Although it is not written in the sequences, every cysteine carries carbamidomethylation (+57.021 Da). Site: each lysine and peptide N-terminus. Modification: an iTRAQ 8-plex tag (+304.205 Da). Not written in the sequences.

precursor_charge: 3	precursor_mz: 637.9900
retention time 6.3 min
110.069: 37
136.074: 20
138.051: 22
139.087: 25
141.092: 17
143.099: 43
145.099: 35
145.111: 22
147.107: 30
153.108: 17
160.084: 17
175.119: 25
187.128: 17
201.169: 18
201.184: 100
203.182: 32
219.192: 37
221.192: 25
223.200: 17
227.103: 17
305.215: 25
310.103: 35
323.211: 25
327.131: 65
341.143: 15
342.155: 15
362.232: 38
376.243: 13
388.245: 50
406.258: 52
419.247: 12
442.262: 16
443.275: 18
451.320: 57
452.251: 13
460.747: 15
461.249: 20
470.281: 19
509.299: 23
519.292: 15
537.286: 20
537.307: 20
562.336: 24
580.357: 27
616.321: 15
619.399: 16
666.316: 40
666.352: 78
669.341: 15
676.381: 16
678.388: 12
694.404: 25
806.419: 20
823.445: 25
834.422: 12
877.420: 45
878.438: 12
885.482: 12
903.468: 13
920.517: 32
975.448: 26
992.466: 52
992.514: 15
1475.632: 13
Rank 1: TMEPNDPENEK (0.99)
Modifications: only the fixed ones
Calculated monoisotopic mass: 1910.9505 Da
Error: -1.2 ppm
Intensity explained: 35%
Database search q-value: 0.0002
Residues the ladder does not order: P4-D6
Interpreted peaks: 305.215 [whole tag], 327.131 [int. PND], 341.143 [int. EPN], 406.258 [b1], 451.320 [y1], 460.747 [y5^2], 509.299 [a2], 519.292 [b2-18], 537.307 [b2], 580.357 [y2], 666.352 [b3], 676.381 [y3-18], 694.404 [y3], 806.419 [y4-17], 823.445 [y4], 903.468 [y5-17], 920.517 [y5], 975.448 [b6-17], 992.466 [b6]

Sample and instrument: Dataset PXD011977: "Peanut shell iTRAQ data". The sample derives from Arachis hypogaea. Sample conditions: run type: fraction series; material: shell; extract: high-pH reversed-phase peptide fraction; itraq channels: mixed treatment conditions. Cleavage enzyme: trypsin. Spectra were acquired on TripleTOF 5600.